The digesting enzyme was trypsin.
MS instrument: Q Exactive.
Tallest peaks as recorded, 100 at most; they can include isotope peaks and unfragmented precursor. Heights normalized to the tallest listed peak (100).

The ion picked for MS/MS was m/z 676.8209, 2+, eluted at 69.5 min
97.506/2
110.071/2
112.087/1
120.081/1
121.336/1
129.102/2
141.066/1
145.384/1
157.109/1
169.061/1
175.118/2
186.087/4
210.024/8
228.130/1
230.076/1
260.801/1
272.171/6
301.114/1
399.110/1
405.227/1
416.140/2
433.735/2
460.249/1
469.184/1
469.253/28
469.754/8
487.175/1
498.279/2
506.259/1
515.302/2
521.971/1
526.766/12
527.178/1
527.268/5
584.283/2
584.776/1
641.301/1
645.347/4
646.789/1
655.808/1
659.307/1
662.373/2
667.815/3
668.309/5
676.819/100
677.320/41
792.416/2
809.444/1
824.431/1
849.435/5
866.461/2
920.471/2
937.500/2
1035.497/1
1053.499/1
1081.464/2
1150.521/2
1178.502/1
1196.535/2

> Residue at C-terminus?
Arginine, R.

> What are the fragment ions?
175.118,y1
272.171,y2
515.302,y4
662.373,y5
809.444,y6
405.227,y6++
866.461,y7
433.735,y7++
937.500,y8
469.253,y8++
526.766,y9++
584.283,y10++
641.301,y11++
186.087,b2
301.114,b3
416.140,b4
487.175,b5
1081.464,b10
157.109,y1-H2O
498.279,y4-NH3
645.347,y5-NH3
792.416,y6-NH3
849.435,y7-NH3
920.471,y8-NH3
460.249,y8-H2O++
1035.497,y9-NH3
1150.521,y10-NH3
169.061,b2-NH3
399.110,b4-NH3
527.178,b6-NH3
667.815,prec-H2O++
668.309,prec-NH3++
676.819,prec++
230.076,internal-ND
112.087,immonium R-NH3
120.081,immonium F
469.754,y8++ 13C
527.268,y9++ 13C
677.320,prec++ 13C

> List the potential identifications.
ANDDAGFFSRPR
Match confidence: very strong

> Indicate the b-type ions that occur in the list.
b2, b3, b4, b5 and b10.

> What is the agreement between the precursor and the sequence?
A theoretical m/z of 676.8207 puts the error at +0.2 ppm.

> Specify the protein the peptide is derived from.
Manganese/iron superoxide dismutase C-terminal domain-containing protein (ECC02_000047, A0A7J6YJI5, Trypanosoma cruzi), residues 125 to 136; number of other genes with the same peptide: 3.